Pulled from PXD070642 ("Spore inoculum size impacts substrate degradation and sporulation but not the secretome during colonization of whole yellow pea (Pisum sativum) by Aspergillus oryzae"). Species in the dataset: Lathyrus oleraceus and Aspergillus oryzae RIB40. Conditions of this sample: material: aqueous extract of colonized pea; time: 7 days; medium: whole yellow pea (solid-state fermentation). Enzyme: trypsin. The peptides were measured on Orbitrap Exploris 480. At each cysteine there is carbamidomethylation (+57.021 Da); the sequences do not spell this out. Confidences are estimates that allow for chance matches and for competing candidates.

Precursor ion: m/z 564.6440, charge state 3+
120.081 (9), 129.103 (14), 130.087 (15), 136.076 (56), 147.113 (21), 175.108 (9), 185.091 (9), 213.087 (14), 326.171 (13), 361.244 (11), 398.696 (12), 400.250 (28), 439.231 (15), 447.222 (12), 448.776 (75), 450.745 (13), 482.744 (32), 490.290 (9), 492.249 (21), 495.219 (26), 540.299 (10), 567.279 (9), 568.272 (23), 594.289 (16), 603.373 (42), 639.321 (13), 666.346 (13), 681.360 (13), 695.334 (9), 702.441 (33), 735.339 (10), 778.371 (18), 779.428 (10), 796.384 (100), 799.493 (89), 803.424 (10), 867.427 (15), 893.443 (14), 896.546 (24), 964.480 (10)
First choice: TTVHELDPPVLETIK
Probability correct: 99%
Alternative assignments: n/a
Elemental formula: C76H126N18O25; Calculated monoisotopic mass: 1690.9142 Da; Precursor mass error: -2.4 ppm; Matched intensity: 74%; Backbone bonds with an ion: 10 of 14; Source protein: Fumarate reductase (AO090003000831, Q2UKF3); Organism: Aspergillus oryzae; Precursor neutral mass: 1690.910 Da; Order not shown by the fragments: T1-H4, T13-I14
Marked peaks:
120.081 9 ?
129.103 14 y1-H2O
130.087 15 y1-NH3
136.076 56 ?
147.113 21 y1
175.108 9 a2
185.091 9 b2-H2O
213.087 14 internal DP
326.171 13 internal LDP
361.244 11 y3
398.696 12 b7++
400.250 28 y7++
439.231 15 b4
447.222 12 b8++
448.776 75 y8++
450.745 13 ?
482.744 32 ?
490.290 9 y4
492.249 21 ?
495.219 26 internal HELD
540.299 10 internal PVLET
567.279 9 ?
568.272 23 b5
594.289 16 ?
603.373 42 y5
639.321 13 ?
666.346 13 b12++
681.360 13 b6
695.334 9 ?
702.441 33 y6
735.339 10 ?
778.371 18 b7-H2O
779.428 10 ?
796.384 100 b7
799.493 89 y7
803.424 10 ?
867.427 15 ?
893.443 14 b8
896.546 24 y8
964.480 10 ?
Likely interfering peptide: YPDLFPTM[+15.9949]K, charge 2, m/z 564.28; its peaks: y4 492.249, y5 639.321, y7 867.427, y8 964.480